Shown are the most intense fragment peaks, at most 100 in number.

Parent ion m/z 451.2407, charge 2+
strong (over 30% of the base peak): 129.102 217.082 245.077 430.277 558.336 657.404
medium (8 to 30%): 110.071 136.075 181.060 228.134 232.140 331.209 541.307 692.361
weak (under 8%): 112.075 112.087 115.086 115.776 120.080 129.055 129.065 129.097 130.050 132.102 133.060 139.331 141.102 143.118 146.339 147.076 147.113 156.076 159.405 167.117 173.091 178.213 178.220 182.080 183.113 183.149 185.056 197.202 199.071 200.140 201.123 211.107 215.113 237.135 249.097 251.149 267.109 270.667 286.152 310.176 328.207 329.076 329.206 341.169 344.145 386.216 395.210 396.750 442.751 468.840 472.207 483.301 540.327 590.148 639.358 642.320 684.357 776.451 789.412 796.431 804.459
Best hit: DEVQVVRG
ID confidence: very strong
Also possible: none found
PTMs: none
Monoisotopic mass: 900.4665 Da
Mass error: +0.4 ppm
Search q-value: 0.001
Order not fixed by the main ion series: D1-E2, R7-G8
Ion assignments:
232.140	y(2)
331.209	y(3)
430.277	y(4)
558.336	y(5)
657.404	y(6)
329.206	y(6)^2
245.077	b(2)
344.145	b(3)
472.207	b(4)
215.113	y(2)-NH3
541.307	y(5)-NH3
217.082	a(2)
200.140	int VQ-CO
228.134	int VQ
483.301	int QVVR
112.087	imm. R-NH3

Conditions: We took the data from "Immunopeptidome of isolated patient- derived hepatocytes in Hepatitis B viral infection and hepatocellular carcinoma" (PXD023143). In terms of species, the sample is from Homo sapiens. Recorded for this sample: extract: HLA-I bound peptides (immunoprecipitation). Measurement was carried out with no protease digestion. Fragmentation by HCD; spectra measured on Orbitrap Fusion Lumos.